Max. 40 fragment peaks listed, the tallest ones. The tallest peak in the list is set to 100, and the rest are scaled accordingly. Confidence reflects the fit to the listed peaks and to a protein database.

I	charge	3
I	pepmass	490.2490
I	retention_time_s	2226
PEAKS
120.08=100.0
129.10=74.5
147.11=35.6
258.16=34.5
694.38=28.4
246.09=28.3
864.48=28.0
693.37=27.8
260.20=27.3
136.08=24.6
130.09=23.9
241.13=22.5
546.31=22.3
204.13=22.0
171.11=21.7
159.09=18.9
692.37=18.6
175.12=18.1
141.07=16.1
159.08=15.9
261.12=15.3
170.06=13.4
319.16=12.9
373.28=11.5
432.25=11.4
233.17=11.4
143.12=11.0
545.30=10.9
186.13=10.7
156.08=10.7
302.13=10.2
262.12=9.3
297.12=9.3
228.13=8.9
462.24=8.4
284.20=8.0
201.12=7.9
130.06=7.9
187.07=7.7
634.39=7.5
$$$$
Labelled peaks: 147.11 y1+; 260.20 y2+; 373.28 y3+; 634.39 y5+; 187.07 b2+; 129.10 y1-H2O+; 130.09 y1-NH3+; 159.08 a2+; 120.08 Imm-F
Proposed peptides:
  GEKFEDENFILK | confident, 99%
Mods: none | Formula: C67H101N15O22 | Monoisotopic mass: 1467.7246 Da | Share of listed intensity explained: 37% | Cleavages seen: 5 of 11 | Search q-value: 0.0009 | Source protein: Peptidyl-prolyl cis-trans isomerase A (Ppia, P17742) | Location: 80-91 | Organism: Mus musculus | Neutral mass: 1467.725 Da | Specificity: one end was not made by the enzyme | Order not fixed by the main ion series: G1-E2, K3-E7, N8-F9

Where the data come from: The sample analysed here came from Mus musculus. The study examines how loss of complex I subunit NDUFS4, in a mouse model of Leigh syndrome, affects complex I structure, assembly and function. This dataset gives label-free relative quantification of proteins in kidney mitochondrial membranes from wild-type and ndufs4 knockout littermates, with repeated injections of one sample per genotype. Kidney mitochondrial membranes (20 µg) digested with trypsin in 0.5% deoxycholate for 48 h; deoxycholate removed by ethyl acetate extraction; nano C18 reverse-phase LC, 84 min gradient; Q Exactive Plus, HCD top-10 DDA, label-free. Sample details: material: kidney mitochondrial membranes; genotype: Ndufs4 knockout (-/-); health: Leigh syndrome model; time: age 4-5 weeks. Peptides were generated by digestion with trypsin. Fragmentation mode: HCD.